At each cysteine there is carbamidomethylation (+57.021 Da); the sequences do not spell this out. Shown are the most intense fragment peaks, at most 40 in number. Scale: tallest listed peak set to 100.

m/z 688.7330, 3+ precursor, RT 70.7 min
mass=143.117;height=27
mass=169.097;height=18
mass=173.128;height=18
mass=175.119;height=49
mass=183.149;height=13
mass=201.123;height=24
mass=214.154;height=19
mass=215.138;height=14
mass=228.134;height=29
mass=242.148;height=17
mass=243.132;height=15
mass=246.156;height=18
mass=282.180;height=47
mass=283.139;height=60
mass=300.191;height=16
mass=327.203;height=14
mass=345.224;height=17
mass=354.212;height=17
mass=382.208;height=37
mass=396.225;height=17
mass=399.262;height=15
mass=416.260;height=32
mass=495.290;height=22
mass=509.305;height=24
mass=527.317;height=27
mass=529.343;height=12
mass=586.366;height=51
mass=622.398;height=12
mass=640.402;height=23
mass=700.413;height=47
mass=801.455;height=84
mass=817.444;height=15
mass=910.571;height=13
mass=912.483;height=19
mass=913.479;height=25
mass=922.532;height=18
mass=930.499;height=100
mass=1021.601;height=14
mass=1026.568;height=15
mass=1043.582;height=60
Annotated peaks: y1 175.12; y2 246.16; y3 345.22; y4 416.26; y5 529.34; y6 586.37; y7 700.41; y8 801.46; y9 930.50; y10 1043.58; b2 201.12; b3 300.19; b4 399.26; b5 527.32; b6 640.40; b9 922.53; b10 1021.60; y9-H2O 912.48; y9-NH3 913.48; b3-H2O 282.18; b5-H2O 509.31; a2 173.13; internal-PA 169.10; internal-QI-CO 214.15; internal-LE-CO 215.14; internal-VQ 228.13; internal-QI 242.15; internal-LE 243.13; internal-PAN 283.14; internal-VVQ 327.20; internal-PANV 382.21; internal-IPAN 396.23; internal-PANVL 495.29
Top candidate: LSVVQIPANVLETNGLAVAR - 99%
Modifications: none; Elemental formula: C91H158N26O28; Calculated monoisotopic mass: 2063.1739 Da; Intensity explained: 90%; Bonds covered: 16 of 19; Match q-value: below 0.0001; Organism: Phaeodactylum tricornutum; Measured neutral mass: 2063.177 Da; Stretches of unproven order: L1-S2, P7-N9

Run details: Organism of origin: Phaeodactylum tricornutum. Cells grown in Mf medium, then 3 days iron-deficient ± 1 µM Ga(III)-DFCH; sonication with digitonin, acetone precipitation, trypsin digestion, ZipTip desalting; nanoLC C18 50 cm, 2 h gradient, Q Exactive Plus, HCD Top20 DDA. Sample conditions: material: cells. Digest: trypsin. Mass spectrometer: Q Exactive Plus.